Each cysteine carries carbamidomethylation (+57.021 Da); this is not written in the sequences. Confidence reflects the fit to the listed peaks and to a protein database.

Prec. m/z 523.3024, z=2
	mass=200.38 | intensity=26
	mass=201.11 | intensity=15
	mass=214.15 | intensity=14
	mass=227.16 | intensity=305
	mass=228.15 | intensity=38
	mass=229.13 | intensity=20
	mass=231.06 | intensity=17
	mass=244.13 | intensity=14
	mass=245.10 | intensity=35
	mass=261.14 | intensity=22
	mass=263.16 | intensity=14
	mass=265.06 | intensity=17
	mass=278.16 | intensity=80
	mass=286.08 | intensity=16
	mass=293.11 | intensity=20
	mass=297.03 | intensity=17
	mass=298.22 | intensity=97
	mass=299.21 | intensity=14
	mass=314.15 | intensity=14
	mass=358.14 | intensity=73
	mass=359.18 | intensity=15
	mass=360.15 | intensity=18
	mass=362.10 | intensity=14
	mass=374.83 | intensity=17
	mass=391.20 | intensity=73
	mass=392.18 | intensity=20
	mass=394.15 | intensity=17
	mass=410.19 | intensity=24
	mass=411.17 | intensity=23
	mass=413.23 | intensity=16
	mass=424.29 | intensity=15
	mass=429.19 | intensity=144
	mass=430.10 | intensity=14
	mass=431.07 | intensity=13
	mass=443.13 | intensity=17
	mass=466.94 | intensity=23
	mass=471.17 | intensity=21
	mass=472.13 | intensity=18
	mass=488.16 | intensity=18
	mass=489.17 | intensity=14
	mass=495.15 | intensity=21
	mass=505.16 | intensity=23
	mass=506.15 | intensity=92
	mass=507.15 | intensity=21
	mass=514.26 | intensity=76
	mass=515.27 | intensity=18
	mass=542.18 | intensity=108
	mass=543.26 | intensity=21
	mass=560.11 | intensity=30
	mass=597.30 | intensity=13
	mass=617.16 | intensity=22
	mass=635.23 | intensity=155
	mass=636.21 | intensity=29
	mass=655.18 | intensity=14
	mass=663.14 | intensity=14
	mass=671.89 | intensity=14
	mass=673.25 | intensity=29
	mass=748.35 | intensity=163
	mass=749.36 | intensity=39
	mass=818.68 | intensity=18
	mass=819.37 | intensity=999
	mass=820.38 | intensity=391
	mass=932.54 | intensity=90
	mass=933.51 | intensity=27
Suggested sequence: LIAIEDLMK (prob. 99%)
Formula: C47H84N10O14S | Calculated mass: 1044.5889 Da | Mass error: +1.3 ppm | Bonds covered: 7 of 8 | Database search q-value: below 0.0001 | Protein match: Probable xanthine dehydrogenase subunit D (pucD, O32144) | Protein positions: 681-689 | Neutral mass: 1044.590 Da
Fragment matches: 819.37 [y7], 820.38 [y7 M+1], 227.16 [b2], 748.35 [y6], 635.23 [y5], 298.22 [b3], 506.15 [y4], 932.54 [y8], 278.16 [y2], 514.26 [parent-H2O 2+], 391.20 [y3], 749.36 [y6 M+1], 636.21 [y5 M+1], 933.51 [y8 M+1], 410.19 [y7 2+], 466.94 [y8 2+], 261.14 [y2-NH3], 617.16 [y5-H2O], 507.15 [y4 M+1], 392.18 [y3 M+1]

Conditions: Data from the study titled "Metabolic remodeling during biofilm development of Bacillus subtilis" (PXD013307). The sample was obtained from Bacillus subtilis subsp. subtilis NCIB 3610 = ATCC 6051 = DSM 10. Sample details: strain: NCIB 3610; material: pellicle biofilm cells; time: 32 h. The proteins were cleaved with trypsin. Spectra were acquired by HCD fragmentation. Fragment m/z values are accurate only to about 0.5.